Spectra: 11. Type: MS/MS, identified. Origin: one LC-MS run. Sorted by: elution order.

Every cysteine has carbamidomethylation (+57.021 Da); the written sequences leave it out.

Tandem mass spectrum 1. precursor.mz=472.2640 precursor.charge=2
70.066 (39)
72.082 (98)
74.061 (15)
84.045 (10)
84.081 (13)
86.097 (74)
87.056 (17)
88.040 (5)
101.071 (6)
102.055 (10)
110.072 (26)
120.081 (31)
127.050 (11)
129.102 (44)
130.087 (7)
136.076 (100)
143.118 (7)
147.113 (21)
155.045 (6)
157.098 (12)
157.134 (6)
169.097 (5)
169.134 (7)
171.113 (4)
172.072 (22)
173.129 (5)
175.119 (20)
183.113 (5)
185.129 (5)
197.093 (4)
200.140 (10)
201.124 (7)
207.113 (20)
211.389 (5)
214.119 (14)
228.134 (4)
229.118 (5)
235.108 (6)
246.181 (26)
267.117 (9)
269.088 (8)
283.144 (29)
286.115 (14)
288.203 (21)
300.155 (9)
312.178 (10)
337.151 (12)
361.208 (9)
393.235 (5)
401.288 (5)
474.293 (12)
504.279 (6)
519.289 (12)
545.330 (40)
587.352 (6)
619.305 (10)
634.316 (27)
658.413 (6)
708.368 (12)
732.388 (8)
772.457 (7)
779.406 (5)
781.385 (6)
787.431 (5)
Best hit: GNNIALDVK
Match probability: 99%
Peak labels: y_1+ (147.11), y_2+ (246.18), y_3+ (361.21), y_4+ (474.29), y_5+ (545.33), y_6+ (658.41), y_7+ (772.46), b_2+ (172.07), b_3+ (286.12), y_1-H2O+ (129.10), y_1-NH3+ (130.09), b_2-NH3+ (155.05), b_3-NH3+ (269.09), b_8-H2O+ (779.41), ALD internal (300.16), imm. V (72.08), imm. K-NH3 (84.08), imm. L/I (86.10), imm. N (87.06), imm. D (88.04)

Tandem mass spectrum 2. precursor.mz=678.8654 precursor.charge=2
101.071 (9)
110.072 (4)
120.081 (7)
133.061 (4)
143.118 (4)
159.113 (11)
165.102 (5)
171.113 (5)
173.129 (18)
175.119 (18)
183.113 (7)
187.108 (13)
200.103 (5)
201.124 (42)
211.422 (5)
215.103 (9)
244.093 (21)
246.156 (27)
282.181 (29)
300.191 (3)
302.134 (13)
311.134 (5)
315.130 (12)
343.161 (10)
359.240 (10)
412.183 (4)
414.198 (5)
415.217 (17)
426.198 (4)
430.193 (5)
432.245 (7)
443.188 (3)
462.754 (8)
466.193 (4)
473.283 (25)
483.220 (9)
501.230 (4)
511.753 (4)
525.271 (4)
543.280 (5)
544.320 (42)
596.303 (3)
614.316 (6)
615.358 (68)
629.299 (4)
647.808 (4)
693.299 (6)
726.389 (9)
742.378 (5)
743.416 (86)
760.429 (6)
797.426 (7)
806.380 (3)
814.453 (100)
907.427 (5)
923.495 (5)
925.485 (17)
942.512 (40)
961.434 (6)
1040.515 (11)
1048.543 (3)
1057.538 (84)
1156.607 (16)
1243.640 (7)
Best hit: LSVDQAQAANIAR
Match probability: 99%
Peak labels: y_1+ (175.12), y_2+ (246.16), y_3+ (359.24), y_4+ (473.28), y_5+ (544.32), y_6+ (615.36), y_7+ (743.42), y_8+ (814.45), y_9+ (942.51), y_10+ (1057.54), y_11+ (1156.61), y_12+ (1243.64), b_2+ (201.12), b_3+ (300.19), b_4+ (415.22), b_5+ (543.28), b_6+ (614.32), b_7+ (742.38), y_7-NH3+ (726.39), y_8-NH3+ (797.43), y_9-NH3+ (925.49), y_10-NH3+ (1040.52), b_2-H2O+ (183.11), b_3-H2O+ (282.18), b_5-H2O+ (525.27), b_6-H2O+ (596.30), a_2+ (173.13), SV-CO internal (159.11), SV internal (187.11), QA internal (200.10), VD internal (215.10), DQ internal (244.09), SVD internal (302.13), DQA internal (315.13), VDQ internal (343.16), VDQA internal (414.20), SVDQ internal (430.19), DQAQ internal (443.19), imm. Q (101.07)

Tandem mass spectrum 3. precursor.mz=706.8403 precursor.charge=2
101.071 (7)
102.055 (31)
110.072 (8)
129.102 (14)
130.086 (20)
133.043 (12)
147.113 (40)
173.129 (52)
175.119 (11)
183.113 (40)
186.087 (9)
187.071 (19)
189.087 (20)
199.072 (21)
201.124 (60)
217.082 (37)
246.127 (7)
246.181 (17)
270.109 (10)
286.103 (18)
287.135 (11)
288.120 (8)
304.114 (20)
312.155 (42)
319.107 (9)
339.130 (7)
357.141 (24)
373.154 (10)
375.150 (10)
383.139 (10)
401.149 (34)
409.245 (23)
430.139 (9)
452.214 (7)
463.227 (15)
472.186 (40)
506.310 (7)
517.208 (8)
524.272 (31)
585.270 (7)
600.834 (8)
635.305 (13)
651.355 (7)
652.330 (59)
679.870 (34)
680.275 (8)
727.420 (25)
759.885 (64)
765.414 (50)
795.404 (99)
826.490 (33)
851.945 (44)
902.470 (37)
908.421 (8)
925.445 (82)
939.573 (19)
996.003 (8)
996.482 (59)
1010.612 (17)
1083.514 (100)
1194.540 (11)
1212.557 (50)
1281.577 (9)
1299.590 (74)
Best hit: ISESACIQDYVK
Match probability: 99%
Peak labels: y_1+ (147.11), y_2+ (246.18), y_3+ (409.25), y_4+ (524.27), y_5+ (652.33), y_6+ (765.41), y_7+ (925.45), y_7++ (463.23), y_8+ (996.48), y_9+ (1083.51), y_10+ (1212.56), y_11+ (1299.59), b_2+ (201.12), y_1-H2O+ (129.10), y_1-NH3+ (130.09), y_5-NH3+ (635.31), y_7-NH3+ (908.42), y_10-H2O+ (1194.54), y_11-H2O+ (1281.58), b_2-H2O+ (183.11), b_3-H2O+ (312.16), a_2+ (173.13), SE-CO internal (189.09), SE-H2O internal (199.07), SE internal (217.08), ESA-H2O internal (270.11), SES-H2O internal (286.10), ESA internal (288.12), SES internal (304.11), SAC internal (319.11), SESA internal (375.15), CIQD internal (517.21), imm. Q (101.07), imm. E (102.06), imm. C(cam) (133.04)

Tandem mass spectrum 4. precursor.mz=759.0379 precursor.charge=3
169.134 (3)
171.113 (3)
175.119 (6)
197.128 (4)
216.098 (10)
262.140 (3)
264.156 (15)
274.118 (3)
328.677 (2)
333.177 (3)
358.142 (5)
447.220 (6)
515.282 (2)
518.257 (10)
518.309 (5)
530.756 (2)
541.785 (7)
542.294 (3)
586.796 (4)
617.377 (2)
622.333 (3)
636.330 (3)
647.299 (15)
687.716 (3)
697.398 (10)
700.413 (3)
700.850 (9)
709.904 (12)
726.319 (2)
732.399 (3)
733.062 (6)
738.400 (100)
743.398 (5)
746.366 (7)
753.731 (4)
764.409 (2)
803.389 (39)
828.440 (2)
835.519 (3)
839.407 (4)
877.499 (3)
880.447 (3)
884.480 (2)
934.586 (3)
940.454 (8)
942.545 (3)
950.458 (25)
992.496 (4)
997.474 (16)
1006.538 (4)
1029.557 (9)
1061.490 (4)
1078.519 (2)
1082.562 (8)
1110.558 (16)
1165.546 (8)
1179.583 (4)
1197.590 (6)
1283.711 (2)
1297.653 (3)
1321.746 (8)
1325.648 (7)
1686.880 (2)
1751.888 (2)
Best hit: GSFYDRLTGISQFGVEANADK
Match probability: 99%
Peak labels: y_2+ (262.14), y_3+ (333.18), y_4+ (447.22), y_5+ (518.26), y_6+ (647.30), y_7+ (746.37), y_8+ (803.39), y_9+ (950.46), y_10+ (1078.52), y_11+ (1165.55), y_18++ (992.50), b_6+ (726.32), b_7+ (839.41), b_8+ (940.45), b_9+ (997.47), b_10+ (1110.56), b_11+ (1197.59), b_12+ (1325.65), y_10-NH3+ (1061.49), y_10-H2O++ (530.76), b_3-H2O+ (274.12), b_11-H2O+ (1179.58), a_10+ (1082.56), a_12+ (1297.65)
Probable co-eluting peptide: RVRDEMGLTNVEIM[+15.9949]VPFVR (3+, m/z 759.73): y_1+ (175.12), y_4+ (518.31), y_5+ (617.38), y_6+ (764.41), y_7+ (877.50), y_8+ (1006.54)

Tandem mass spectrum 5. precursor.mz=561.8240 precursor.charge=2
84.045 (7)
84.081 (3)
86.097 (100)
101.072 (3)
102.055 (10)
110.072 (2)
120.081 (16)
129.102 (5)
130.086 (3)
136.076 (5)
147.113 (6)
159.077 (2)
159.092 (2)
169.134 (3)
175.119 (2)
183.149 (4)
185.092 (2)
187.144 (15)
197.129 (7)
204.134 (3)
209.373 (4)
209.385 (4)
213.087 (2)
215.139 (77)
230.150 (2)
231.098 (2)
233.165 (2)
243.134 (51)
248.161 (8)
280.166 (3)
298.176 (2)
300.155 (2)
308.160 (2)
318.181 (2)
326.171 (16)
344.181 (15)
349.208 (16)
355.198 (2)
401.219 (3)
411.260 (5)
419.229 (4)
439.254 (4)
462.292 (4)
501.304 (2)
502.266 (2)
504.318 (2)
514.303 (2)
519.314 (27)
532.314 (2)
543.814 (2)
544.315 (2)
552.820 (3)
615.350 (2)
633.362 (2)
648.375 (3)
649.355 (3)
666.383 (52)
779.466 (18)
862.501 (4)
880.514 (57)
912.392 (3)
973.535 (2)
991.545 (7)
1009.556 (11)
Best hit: TIEITAAYLK
Match probability: 85%
Peak labels: y_1+ (147.11), y_6+ (666.38), y_7+ (779.47), b_2+ (215.14), b_3+ (344.18), y_1-H2O+ (129.10), y_1-NH3+ (130.09), y_6-H2O+ (648.38), y_6-NH3+ (649.36), b_2-H2O+ (197.13), b_3-H2O+ (326.17), b_4-H2O+ (439.25), a_2+ (187.14), p-H2O++ (552.82), IE internal (243.13), AAYL internal (419.23), imm. E-H2O (84.05), imm. K-NH3 (84.08), imm. L/I (86.10), imm. E (102.06), imm. Y (136.08)

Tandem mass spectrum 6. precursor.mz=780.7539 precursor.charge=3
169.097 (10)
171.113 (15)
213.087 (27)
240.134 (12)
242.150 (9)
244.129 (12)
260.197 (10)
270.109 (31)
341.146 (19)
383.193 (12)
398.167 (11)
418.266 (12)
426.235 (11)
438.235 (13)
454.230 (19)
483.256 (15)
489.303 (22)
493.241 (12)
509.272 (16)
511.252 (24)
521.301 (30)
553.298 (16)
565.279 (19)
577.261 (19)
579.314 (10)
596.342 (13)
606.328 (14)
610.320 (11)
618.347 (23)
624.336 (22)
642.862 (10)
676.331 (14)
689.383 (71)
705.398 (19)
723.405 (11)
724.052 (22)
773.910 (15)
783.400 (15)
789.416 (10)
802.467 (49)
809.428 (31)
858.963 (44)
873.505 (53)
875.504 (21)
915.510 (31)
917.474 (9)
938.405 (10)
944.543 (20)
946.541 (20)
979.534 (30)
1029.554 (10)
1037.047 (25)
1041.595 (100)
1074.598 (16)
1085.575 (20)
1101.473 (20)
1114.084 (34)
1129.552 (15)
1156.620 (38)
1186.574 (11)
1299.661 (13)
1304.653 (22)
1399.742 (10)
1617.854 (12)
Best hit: LGPDGALVAFDKDPAAIAEAGTIK
Match probability: 99%
Peak labels: y_2+ (260.20), y_4+ (418.27), y_5+ (489.30), y_6+ (618.35), y_7+ (689.38), y_8+ (802.47), y_9+ (873.51), y_10+ (944.54), y_11+ (1041.60), y_11++ (521.30), y_12+ (1156.62), y_13++ (642.86), y_14+ (1399.74), y_15++ (773.91), y_16+ (1617.85), y_16++ (809.43), y_17++ (858.96), y_18++ (915.51), y_20++ (979.53), y_21++ (1037.05), y_22++ (1085.58), y_22+++ (724.05), y_23++ (1114.08), b_2+ (171.11), b_4+ (383.19), b_6+ (511.25), b_7+ (624.34), b_8+ (723.41), b_13+ (1299.66), b_6-H2O+ (493.24), b_7-H2O+ (606.33), b_8-H2O+ (705.40), b_19-H2O++ (917.47), a_6+ (483.26), a_7+ (596.34), PA internal (169.10), PD internal (213.09), PAA internal (240.13), GAL internal (242.15), DK internal (244.13), GPD internal (270.11), PDGA internal (341.15), PDGAL internal (454.23), PDGALV internal (553.30)

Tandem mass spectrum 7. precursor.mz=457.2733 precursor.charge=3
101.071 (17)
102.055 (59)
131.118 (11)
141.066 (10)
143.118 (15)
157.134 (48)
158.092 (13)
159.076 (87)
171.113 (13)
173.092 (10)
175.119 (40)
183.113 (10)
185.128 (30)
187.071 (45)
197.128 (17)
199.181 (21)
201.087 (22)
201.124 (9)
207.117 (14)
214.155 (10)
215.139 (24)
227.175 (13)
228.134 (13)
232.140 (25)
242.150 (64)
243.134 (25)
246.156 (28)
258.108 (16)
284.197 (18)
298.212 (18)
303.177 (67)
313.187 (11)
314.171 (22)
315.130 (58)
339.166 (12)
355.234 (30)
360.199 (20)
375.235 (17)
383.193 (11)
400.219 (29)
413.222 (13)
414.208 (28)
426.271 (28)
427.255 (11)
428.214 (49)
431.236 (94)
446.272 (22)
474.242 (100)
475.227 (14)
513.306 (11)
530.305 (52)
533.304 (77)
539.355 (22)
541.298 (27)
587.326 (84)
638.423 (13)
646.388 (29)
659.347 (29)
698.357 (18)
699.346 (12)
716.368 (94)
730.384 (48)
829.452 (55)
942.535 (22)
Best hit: IEALPTVLSAVTR
Match probability: 90%
Peak labels: y_1+ (175.12), y_3+ (375.24), y_4+ (446.27), y_5+ (533.30), y_6+ (646.39), b_2+ (243.13), b_3+ (314.17), b_4+ (427.26), y_1-NH3+ (158.09), a_2+ (215.14), imm. E (102.06)
Probable co-eluting peptide: DAAGILLEINNAR (3+, m/z 457.25): b_2+ (187.07), y_2+ (246.16), b_3+ (258.11), b_4+ (315.13), y_3+ (360.20), b_5+ (428.21), y_4+ (474.24), b_6+ (541.30), y_5+ (587.33), y_6+ (716.37), y_7+ (829.45), y_8+ (942.54)

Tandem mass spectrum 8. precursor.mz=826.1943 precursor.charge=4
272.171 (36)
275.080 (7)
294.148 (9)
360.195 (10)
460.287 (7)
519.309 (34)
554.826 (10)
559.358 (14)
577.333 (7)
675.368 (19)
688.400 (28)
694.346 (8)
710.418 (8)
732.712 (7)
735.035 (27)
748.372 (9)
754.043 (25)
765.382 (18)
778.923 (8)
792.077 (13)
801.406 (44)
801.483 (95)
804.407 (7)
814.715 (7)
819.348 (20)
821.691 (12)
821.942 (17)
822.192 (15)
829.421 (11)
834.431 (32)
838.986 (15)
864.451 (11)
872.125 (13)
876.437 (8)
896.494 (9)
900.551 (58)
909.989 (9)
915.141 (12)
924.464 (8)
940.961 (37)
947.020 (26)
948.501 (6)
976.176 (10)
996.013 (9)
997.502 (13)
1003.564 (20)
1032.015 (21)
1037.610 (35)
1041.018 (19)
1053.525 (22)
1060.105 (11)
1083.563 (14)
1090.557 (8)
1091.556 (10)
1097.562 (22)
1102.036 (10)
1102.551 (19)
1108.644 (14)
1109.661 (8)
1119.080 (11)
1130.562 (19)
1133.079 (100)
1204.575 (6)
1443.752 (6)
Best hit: ARFPEIGPLRPDEESGELSLAHVLEVTALR
Match probability: 90%
Peak labels: y_4+ (460.29), y_5+ (559.36), y_6+ (688.40), y_7+ (801.48), y_8+ (900.55), y_9+ (1037.61), y_9++ (519.31), y_10+ (1108.64), y_10++ (554.83), b_12++ (675.37), b_14++ (804.41), b_16++ (876.44), b_17++ (940.96), b_18++ (997.50), b_19++ (1041.02), b_19+++ (694.35), b_20++ (1097.56), b_21++ (1133.08), b_22+++ (801.41), b_23+++ (834.43), b_24+++ (872.13), b_25+++ (915.14), b_19-H2O++ (1032.02), p-H2O++++ (821.69), p-NH3++++ (821.94), p-NH3++++ iso1 (822.19)

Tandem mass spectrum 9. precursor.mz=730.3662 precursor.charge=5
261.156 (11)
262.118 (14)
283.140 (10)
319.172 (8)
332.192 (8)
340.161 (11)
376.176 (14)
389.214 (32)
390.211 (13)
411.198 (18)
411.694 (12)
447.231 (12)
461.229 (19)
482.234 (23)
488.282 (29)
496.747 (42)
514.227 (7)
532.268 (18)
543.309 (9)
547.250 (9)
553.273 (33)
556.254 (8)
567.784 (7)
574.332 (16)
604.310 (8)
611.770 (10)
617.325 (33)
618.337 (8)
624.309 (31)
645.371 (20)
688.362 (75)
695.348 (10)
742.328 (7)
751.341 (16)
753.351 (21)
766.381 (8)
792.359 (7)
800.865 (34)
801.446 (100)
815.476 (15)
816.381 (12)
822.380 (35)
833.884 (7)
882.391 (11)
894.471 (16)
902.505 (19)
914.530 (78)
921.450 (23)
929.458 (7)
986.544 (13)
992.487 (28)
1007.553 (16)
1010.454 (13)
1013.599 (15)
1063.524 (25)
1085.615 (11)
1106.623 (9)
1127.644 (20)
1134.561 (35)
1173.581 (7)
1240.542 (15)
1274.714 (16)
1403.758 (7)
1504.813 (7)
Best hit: FGVSAAAM[+15.9949]AVAAAPGAGGAAAAEEQTEFNVILAEVGANK
Match probability: 99%
Peak labels: y_2+ (261.16), y_3+ (332.19), y_4+ (389.21), y_5+ (488.28), y_6+ (617.33), y_7+ (688.36), y_8+ (801.45), y_9+ (914.53), y_10+ (1013.60), y_11+ (1127.64), y_12+ (1274.71), y_13+ (1403.76), y_14+ (1504.81), b_7+ (604.31), b_8+ (751.34), b_9+ (822.38), b_10+ (921.45), b_11+ (992.49), b_12+ (1063.52), b_13+ (1134.56), FN internal (262.12), PGAG internal (283.14), PGAGG internal (340.16), PGAGGA internal (411.20)

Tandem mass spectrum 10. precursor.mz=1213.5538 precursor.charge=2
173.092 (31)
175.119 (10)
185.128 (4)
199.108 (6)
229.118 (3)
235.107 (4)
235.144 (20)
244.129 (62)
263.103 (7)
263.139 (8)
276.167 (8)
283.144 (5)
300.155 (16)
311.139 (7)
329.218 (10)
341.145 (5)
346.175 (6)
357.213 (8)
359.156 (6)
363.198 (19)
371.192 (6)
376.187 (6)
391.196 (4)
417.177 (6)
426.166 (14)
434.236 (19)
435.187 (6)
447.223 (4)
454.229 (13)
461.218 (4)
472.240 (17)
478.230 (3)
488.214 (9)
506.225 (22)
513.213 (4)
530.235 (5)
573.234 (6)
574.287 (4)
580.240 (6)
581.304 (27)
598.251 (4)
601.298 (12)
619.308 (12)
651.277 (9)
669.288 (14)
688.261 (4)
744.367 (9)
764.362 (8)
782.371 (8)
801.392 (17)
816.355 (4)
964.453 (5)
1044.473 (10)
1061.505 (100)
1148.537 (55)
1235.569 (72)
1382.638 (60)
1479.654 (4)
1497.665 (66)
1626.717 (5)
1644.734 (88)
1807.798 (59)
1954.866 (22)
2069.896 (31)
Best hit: TAAIDFYFDFSSPYGYFASTR
Match probability: 99%
Peak labels: y_1+ (175.12), y_2+ (276.17), y_3+ (363.20), y_4+ (434.24), y_5+ (581.30), y_6+ (744.37), y_7+ (801.39), y_8+ (964.45), y_9+ (1061.51), y_10+ (1148.54), y_11+ (1235.57), y_12+ (1382.64), y_13+ (1497.67), y_14+ (1644.73), y_15+ (1807.80), y_16+ (1954.87), y_17+ (2069.90), b_2+ (173.09), b_3+ (244.13), b_4+ (357.21), b_5+ (472.24), b_6+ (619.31), b_7+ (782.37), b_9+ (1044.47), y_3-NH3+ (346.18), y_13-H2O+ (1479.65), y_14-H2O+ (1626.72), b_5-H2O+ (454.23), b_6-H2O+ (601.30), b_7-H2O+ (764.36), a_4+ (329.22), AI internal (185.13), ID internal (229.12), FS internal (235.11), DF internal (263.10), FY-CO internal (283.14), AID internal (300.16), FY internal (311.14), AAID internal (371.19), IDF internal (376.19), DFY internal (426.17), SSPY internal (435.19), AIDF internal (447.22), DFYF internal (573.23)

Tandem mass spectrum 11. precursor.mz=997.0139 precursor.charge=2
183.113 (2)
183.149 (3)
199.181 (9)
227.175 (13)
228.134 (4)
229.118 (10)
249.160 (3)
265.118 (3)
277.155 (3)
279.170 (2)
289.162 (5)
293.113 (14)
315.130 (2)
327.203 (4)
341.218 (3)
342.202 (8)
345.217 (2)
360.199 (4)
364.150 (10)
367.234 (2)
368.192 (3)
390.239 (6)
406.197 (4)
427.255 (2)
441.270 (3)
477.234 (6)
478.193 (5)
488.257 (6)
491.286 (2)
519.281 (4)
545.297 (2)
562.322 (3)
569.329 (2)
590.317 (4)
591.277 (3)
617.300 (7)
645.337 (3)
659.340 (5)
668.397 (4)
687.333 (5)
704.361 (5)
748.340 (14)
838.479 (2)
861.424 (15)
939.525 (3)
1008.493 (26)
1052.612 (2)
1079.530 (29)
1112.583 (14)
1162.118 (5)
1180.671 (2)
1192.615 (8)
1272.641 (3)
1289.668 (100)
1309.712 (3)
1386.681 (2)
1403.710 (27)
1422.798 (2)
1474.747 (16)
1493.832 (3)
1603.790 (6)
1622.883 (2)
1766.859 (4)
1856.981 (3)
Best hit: LLYEANPIAFLMEQAGGR
Match probability: 99%
Peak labels: y_3+ (289.16), y_4+ (360.20), y_5+ (488.26), y_6+ (617.30), y_7+ (748.34), y_8+ (861.42), y_9+ (1008.49), y_10+ (1079.53), y_11+ (1192.62), y_12+ (1289.67), y_12++ (645.34), y_13+ (1403.71), y_14+ (1474.75), y_15+ (1603.79), y_16+ (1766.86), b_2+ (227.18), b_3+ (390.24), b_4+ (519.28), b_5+ (590.32), b_6+ (704.36), y_12-NH3+ (1272.64), y_13-NH3+ (1386.68), b_6-NH3+ (687.33), a_2+ (199.18), a_4+ (491.29), a_5+ (562.32), LY-CO internal (249.16), YE-CO internal (265.12), LY internal (277.16), YE internal (293.11), EAN internal (315.13), YEA internal (364.15), LYE internal (406.20), LYEA internal (477.23), YEAN internal (478.19)

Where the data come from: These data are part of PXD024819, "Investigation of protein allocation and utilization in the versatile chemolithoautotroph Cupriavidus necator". Source organism: Cupriavidus necator H16. The study asks how the chemolithoautotroph Cupriavidus necator H16 allocates its proteome across growth conditions. Cells were grown in chemostats limited by fructose, formate, succinate or ammonium, with the dilution (growth) rate raised stepwise from 0.05 to 0.25 per hour. Steady-state proteomes were quantified label-free and used to constrain a resource balance analysis model. Bead-beating lysis in urea/TEAB, DTT reduction, chloroacetamide alkylation, Lys-C and trypsin digestion, SPE cleanup; nanoLC C18 (50 cm) 90 min gradient on Q Exactive HF, data-dependent top-8 acquisition, label-free. Conditions of this sample: strain: H16 (DSM 428); genome: GCA_000009285.2; material: whole cells; setting: chemostat steady state; medium: minimal medium, ammonium limitation (fructose carbon source); dilution rate: 0.20 per hour. enzyme=trypsin. Recorded with HCD fragmentation (instrument: Q Exactive HF).